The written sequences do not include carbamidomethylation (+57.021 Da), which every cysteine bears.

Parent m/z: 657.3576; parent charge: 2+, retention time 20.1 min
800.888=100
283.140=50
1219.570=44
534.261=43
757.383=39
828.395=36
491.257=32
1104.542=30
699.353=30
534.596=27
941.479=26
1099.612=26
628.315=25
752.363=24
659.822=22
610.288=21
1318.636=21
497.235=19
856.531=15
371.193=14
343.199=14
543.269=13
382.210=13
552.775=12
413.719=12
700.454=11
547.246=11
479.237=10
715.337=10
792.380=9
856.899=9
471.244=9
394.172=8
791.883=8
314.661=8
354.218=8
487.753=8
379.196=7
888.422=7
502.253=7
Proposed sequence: DVGGEGVQQALLK - toss-up
Neutral mass: 1312.701 Da
Annotation:
800.888=100 (unknown)
283.140=50 (unknown)
1219.570=44 (unknown)
534.261=43 (unknown)
757.383=39 (unknown)
828.395=36 (unknown)
491.257=32 (unknown)
1104.542=30 (unknown)
699.353=30 (unknown)
534.596=27 (unknown)
941.479=26 (unknown)
1099.612=26 (y11)
628.315=25 (unknown)
752.363=24 (unknown)
659.822=22 (unknown)
610.288=21 (unknown)
1318.636=21 (unknown)
497.235=19 (unknown)
856.531=15 (y8)
371.193=14 (unknown)
343.199=14 (unknown)
543.269=13 (unknown)
382.210=13 (unknown)
552.775=12 (unknown)
413.719=12 (unknown)
700.454=11 (unknown)
547.246=11 (unknown)
479.237=10 (unknown)
715.337=10 (unknown)
792.380=9 (unknown)
856.899=9 (unknown)
471.244=9 (unknown)
394.172=8 (unknown)
791.883=8 (unknown)
314.661=8 (unknown)
354.218=8 (unknown)
487.753=8 (unknown)
379.196=7 (unknown)
888.422=7 (unknown)
502.253=7 (unknown)
Apparently also in the isolation window: AGIEPGQVDYLEAHGTGTR [z=3] - b4 371.193, y5 491.257, y6 628.315, y7 699.353, y8 828.395, y9 941.479, y10 1104.542, y11 1219.570, y12 1318.636

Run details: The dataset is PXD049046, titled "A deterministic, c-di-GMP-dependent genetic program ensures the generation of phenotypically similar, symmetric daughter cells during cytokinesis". The analysed material came from Myxococcus xanthus. Experimental condition: material: cells; treatment: biotin 100 µM and cephalexin 35 µg/ml; time: 4 h; medium: 1% CTT liquid medium; extract: streptavidin enrichment of biotinylated proteins, on-bead tryptic digest. Proteolysis was carried out with trypsin. Fragmentation: HCD; instrument: Orbitrap Exploris 480.